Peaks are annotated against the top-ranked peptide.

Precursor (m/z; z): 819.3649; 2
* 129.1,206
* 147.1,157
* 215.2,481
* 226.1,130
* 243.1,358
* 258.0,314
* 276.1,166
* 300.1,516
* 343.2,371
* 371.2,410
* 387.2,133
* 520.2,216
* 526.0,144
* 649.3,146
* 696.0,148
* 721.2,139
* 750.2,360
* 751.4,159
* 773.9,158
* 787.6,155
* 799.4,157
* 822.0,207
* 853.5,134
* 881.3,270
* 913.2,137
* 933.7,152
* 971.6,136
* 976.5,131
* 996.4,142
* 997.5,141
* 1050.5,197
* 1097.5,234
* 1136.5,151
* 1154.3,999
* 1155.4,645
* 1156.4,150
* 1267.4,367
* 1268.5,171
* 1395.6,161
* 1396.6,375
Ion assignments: 129.1 y1-18 | 147.1 y1 | 215.2 a2 | 243.1 b2 | 276.1 y2 | 300.1 b3 | 343.2 a4 | 371.2 b4 | 387.2 y3-18 | 520.2 y4 | 649.3 y5 | 750.2 y6 | 881.3 y7 | 996.4 y8 | 1097.5 y9 | 1136.5 y10-18 | 1154.3 y10 | 1155.4 y10 iso1 | 1267.4 y11 | 1268.5 y11 iso1 | 1395.6 y13
Call: LEGALGTDMTEDEEK [firm]
Modifications: none
Observed mass: 1636.715 Da
Residues whose order the peaks leave open: L1-E2, D12-E13

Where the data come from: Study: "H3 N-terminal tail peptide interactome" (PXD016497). This sample is of Xenopus laevis origin. Conditions of this sample: material: egg extract; extract: biotinylated H3.3 N-terminal tail peptide pull-down, streptavidin beads. Protease used: trypsin. MS/MS on Orbitrap Fusion, fragmentation by HCD. The fragment scans are low resolution (about ±0.5 m/z).